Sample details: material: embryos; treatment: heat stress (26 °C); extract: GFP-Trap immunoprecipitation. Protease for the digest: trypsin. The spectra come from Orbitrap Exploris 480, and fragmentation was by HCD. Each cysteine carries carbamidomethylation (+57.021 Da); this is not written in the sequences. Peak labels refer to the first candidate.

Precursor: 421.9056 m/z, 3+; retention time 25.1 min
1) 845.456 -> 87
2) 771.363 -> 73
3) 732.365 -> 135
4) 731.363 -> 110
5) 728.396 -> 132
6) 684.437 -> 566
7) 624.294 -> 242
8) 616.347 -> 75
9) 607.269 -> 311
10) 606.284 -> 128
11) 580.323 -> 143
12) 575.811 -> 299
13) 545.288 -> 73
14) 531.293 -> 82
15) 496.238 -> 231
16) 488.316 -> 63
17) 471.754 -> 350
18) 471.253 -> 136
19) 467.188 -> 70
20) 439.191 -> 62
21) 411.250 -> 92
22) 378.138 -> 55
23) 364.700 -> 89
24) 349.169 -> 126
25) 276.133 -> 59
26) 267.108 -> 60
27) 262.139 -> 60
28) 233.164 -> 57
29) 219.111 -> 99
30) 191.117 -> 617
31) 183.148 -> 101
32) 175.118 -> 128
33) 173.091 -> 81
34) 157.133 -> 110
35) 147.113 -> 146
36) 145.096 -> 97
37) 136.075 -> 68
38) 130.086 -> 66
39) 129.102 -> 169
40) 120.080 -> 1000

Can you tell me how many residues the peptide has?
11 residues in total.

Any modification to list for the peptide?
None to report.

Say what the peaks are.
175.118 y(1)+ +R; 488.316 y(4)+ +LTV; 684.437 y(6)+ +PV; 411.250 y(7)++ +H; 575.811 y(10)++ +AEE; 531.293 y(9)-H2O++; 157.133 a(2)+; 467.188 AEEH internal

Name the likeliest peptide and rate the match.
IAEEHPVLTVR (prob. 99%)

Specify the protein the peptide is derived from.
RICTOR_N domain-containing protein (rict-1, G5EFN2), residues 1089 to 1099.

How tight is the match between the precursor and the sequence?
theoretical_mz=421.9067; error=-2.6 ppm.

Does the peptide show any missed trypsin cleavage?
There are none.

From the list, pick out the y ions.
y1, y4, y6, y7 and y10.